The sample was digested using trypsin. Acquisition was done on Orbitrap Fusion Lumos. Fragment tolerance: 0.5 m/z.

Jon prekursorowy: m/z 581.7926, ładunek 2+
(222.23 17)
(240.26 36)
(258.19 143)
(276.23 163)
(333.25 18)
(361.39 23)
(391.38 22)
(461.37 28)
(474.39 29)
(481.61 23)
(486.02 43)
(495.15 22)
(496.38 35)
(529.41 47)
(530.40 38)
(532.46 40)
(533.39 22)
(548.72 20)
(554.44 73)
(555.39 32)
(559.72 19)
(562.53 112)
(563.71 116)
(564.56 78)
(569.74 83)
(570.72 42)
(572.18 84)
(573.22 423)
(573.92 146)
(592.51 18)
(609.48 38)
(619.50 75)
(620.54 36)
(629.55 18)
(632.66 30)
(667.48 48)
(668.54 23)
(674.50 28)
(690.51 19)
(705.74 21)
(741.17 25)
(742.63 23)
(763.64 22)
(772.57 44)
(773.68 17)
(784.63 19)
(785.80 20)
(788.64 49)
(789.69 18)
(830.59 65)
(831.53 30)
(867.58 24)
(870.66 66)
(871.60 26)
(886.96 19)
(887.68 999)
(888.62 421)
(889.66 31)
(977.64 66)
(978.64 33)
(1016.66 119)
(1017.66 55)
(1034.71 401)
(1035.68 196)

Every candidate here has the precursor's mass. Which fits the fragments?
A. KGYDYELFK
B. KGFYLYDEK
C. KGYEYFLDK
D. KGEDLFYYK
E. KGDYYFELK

It's B: KGFYLYDEK.

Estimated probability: 0.99
Peak identities: 276.23 y2; 391.38 y3; 554.44 y4; 667.48 y5; 830.59 y6; 977.64 y7; 1034.71 y8; 496.38 b4; 609.48 b5; 772.57 b6; 887.68 b7; 1016.66 b8; 592.51 b5-NH3; 870.66 b7-NH3; 573.22 precursor-H2O 2+; 555.39 y4 M+1; 668.54 y5 M+1; 773.68 b6 M+1; 831.53 y6 M+1; 871.60 b7-NH3 M+1; 888.62 b7 M+1; 978.64 y7 M+1; 1035.68 y8 M+1